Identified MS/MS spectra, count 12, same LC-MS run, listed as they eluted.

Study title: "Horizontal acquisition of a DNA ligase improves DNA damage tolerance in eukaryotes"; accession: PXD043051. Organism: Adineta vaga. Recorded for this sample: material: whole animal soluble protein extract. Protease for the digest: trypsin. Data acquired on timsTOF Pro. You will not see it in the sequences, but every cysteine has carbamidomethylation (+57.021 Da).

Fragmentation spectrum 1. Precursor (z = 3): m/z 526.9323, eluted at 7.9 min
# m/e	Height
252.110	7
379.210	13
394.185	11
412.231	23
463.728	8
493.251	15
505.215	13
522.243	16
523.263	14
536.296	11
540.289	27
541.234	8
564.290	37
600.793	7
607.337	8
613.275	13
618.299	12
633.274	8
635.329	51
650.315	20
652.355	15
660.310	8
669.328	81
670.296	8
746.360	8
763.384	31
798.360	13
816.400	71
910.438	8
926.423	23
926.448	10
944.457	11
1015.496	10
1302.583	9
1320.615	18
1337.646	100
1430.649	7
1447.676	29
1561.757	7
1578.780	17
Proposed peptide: LQHNAAQFEQHAGK
Confidence: secure
Other contenders: none
Fragment assignments: y4 (412.231), y5 (540.289), y6 (669.328), y7 (816.400), y8 (944.457), y9 (1015.496), y11^2 (600.793), y12 (1337.646), b3 (379.210), b4 (493.251), b5 (564.290), b6 (635.329), b7 (763.384), y5-NH3 (523.263), y8-H2O (926.448), y8-H2O^2 (463.728), y12-NH3 (1320.615), y12-H2O^2 (660.310), y13-H2O (1447.676), b6-NH3 (618.299), b7-NH3 (746.360), a5 (536.296), precursor (1578.780), internal HN (252.110), internal HNAA (394.185)

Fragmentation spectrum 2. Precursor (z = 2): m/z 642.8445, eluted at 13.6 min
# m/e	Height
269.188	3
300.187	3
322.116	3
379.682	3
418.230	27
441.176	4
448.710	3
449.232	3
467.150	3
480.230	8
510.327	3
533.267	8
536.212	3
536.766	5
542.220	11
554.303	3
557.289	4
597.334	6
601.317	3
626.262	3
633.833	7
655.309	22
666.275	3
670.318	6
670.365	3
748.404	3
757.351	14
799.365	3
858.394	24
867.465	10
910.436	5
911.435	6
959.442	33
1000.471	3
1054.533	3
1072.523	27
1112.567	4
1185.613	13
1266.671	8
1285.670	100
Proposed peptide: VIITTSHDPSSK
Confidence: secure
Other contenders: none
Fragment assignments: y4 (418.230), y6 (670.318), y7 (757.351), y8 (858.394), y9 (959.442), y9^2 (480.230), y10 (1072.523), y10^2 (536.766), y11 (1185.613), b8 (867.465), y10-H2O (1054.533), b5-H2O (510.327), precursor-H2O^2 (633.833), internal TSHD (441.176)

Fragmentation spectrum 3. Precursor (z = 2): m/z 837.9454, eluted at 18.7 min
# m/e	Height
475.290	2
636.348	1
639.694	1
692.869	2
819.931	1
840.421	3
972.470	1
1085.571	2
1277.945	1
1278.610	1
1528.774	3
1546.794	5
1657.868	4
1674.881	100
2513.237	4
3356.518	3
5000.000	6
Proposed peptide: KYSQNTHIIDVQTK
Confidence: probable
Other contenders: none
Fragment assignments: y4 (475.290), y13 (1546.794), b9 (1085.571), b13 (1528.774), precursor (1674.881)

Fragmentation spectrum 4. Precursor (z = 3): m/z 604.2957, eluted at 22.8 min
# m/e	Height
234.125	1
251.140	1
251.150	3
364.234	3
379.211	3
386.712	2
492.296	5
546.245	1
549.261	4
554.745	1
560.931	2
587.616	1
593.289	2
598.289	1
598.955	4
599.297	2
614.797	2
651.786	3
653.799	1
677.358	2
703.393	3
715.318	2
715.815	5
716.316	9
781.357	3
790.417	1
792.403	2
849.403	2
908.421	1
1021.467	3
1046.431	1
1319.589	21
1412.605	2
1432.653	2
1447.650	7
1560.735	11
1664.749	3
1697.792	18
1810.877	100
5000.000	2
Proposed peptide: LHIQPNSNDDKWSEK
Confidence: secure
Other contenders: none
Fragment assignments: y4 (549.261), y5 (677.358), y6 (792.403), y8 (1021.467), y9^2 (554.745), y11 (1319.589), y12 (1447.650), y13 (1560.735), y14 (1697.792), y14^2 (849.403), b2 (251.150), b3 (364.234), b4 (492.296), b6 (703.393), b7 (790.417), b14 (1664.749), y9-NH3^2 (546.245), y11-NH3^2 (651.786), y12-H2O^2 (715.318), y12-NH3^2 (715.815), b7-H2O^2 (386.712), precursor-H2O^3 (598.289), precursor (1810.877), internal HIQ (379.211)

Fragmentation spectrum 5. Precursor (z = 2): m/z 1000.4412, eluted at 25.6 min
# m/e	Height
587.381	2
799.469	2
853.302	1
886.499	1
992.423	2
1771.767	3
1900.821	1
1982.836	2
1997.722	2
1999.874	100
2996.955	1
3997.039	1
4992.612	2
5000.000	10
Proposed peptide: VECEGYDCTSPDAQIKK
Confidence: probable
Other contenders: none
Fragment assignments: y5 (587.381), y7 (799.469), y8 (886.499), y15 (1771.767), y16 (1900.821), b7 (853.302), precursor (1999.874)

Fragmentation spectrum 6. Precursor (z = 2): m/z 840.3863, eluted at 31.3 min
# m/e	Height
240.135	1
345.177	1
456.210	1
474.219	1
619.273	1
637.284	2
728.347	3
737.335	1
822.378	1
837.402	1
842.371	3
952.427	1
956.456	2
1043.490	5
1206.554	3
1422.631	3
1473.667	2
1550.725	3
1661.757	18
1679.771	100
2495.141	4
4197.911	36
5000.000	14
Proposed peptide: EKSEYSLDSYTETK
Confidence: probable
Other contenders: none
Fragment assignments: y6 (728.347), y8 (956.456), y9 (1043.490), y10 (1206.554), y12 (1422.631), y13 (1550.725), b3 (345.177), b4 (474.219), b5 (637.284), b7 (837.402), b8 (952.427), b2-H2O (240.135), b4-H2O (456.210), b5-H2O (619.273), precursor (1679.771)

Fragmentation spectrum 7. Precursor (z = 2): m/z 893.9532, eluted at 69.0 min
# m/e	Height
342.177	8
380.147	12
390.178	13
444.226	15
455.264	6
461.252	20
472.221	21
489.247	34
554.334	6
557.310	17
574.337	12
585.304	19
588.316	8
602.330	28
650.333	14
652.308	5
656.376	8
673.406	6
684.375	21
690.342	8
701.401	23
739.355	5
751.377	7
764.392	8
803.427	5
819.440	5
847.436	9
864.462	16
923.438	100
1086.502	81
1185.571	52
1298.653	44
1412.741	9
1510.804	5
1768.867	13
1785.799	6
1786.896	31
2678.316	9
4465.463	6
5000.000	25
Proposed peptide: FAGNVIVYPSGTWYGR
Confidence: probable
Other contenders: none
Fragment assignments: y6 (739.355), y8 (923.438), y9 (1086.502), y10 (1185.571), y11 (1298.653), b4 (390.178), b5 (489.247), b6 (602.330), b7 (701.401), b8 (864.462), b5-NH3 (472.221), b6-NH3 (585.304), b7-NH3 (684.375), b8-NH3 (847.436), a5 (461.252), a6 (574.337), a7 (673.406), precursor (1786.896), internal AGNV (342.177)

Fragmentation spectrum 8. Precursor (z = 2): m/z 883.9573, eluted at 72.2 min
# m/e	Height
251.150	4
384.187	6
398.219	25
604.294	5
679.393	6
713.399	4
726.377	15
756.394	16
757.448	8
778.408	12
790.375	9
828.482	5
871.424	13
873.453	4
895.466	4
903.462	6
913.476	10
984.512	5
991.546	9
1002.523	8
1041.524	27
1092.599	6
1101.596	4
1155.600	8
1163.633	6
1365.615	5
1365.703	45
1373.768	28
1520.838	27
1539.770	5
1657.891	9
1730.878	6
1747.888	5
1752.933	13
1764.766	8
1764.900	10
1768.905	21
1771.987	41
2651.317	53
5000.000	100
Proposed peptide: NLSSPNIGIDPTTFYK
Confidence: probable
Other contenders: none
Fragment assignments: y6 (756.394), y7 (871.424), y8 (984.512), y9 (1041.524), y12 (1365.703), y14 (1539.770), b7 (726.377), b4-H2O (384.187)

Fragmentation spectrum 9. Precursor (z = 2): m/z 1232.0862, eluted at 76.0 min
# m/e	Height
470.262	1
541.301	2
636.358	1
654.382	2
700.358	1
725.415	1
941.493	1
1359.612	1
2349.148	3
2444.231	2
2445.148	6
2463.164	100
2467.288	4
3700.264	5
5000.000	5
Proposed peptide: ENLLALATDYPDSCTVMTHVGR
Confidence: probable
Other contenders: none
Fragment assignments: y6 (700.358), y12 (1359.612), b4 (470.262), b5 (541.301), b6 (654.382), b7 (725.415), b9 (941.493), precursor (2463.164)

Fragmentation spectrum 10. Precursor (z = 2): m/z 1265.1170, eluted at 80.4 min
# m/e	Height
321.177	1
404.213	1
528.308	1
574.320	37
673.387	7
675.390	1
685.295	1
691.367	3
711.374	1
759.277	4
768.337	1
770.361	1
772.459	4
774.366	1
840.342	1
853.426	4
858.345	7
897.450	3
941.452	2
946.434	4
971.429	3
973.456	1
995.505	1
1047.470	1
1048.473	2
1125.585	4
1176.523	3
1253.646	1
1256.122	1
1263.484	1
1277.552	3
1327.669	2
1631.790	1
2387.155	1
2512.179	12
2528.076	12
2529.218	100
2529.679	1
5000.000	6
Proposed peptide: DDDQGDLVIEQEETGLVVPGVSSK
Confidence: probable
Other contenders: none
Fragment assignments: y3 (321.177), y6 (574.320), y7 (673.387), y8 (772.459), b7 (759.277), b8 (858.345), b9 (971.429), b8-H2O (840.342), precursor (2529.218)

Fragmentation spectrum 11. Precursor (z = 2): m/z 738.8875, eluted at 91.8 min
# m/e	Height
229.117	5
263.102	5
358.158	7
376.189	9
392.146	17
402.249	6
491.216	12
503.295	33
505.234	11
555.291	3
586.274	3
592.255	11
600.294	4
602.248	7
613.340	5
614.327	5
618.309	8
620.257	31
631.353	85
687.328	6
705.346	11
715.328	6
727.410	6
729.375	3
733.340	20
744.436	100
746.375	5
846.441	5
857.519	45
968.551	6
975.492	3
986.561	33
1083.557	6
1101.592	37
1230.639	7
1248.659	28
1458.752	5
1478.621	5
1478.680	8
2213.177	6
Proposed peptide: DIFDELLQTNIR
Confidence: secure
Other contenders: none
Fragment assignments: y3 (402.249), y4 (503.295), y5 (631.353), y6 (744.436), y7 (857.519), y8 (986.561), y9 (1101.592), y10 (1248.659), b2 (229.117), b3 (376.189), b4 (491.216), b5 (620.257), b6 (733.340), y5-H2O (613.340), y5-NH3 (614.327), y6-NH3 (727.410), y8-H2O (968.551), y10-H2O (1230.639), b5-H2O (602.248), b6-H2O (715.328), a6 (705.346), internal FD (263.102), internal FDE (392.146)

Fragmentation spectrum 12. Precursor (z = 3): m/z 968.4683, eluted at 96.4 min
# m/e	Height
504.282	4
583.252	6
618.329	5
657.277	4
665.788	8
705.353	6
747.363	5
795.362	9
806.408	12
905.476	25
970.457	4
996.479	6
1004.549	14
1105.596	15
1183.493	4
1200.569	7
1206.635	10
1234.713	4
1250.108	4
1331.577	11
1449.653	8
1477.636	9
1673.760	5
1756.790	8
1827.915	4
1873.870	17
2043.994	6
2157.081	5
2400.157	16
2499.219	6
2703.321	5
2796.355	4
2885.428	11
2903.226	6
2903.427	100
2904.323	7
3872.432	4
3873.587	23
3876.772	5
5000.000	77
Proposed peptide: LSGFVDQIESVLHFQASEQLAQWDR
Confidence: probable
Other contenders: none
Fragment assignments: y15 (1827.915), y17 (2043.994), y18 (2157.081), y20 (2400.157), y20^2 (1200.569), y21 (2499.219), y21^2 (1250.108), y23 (2703.321), b5 (504.282), b7 (747.363), precursor (2903.427)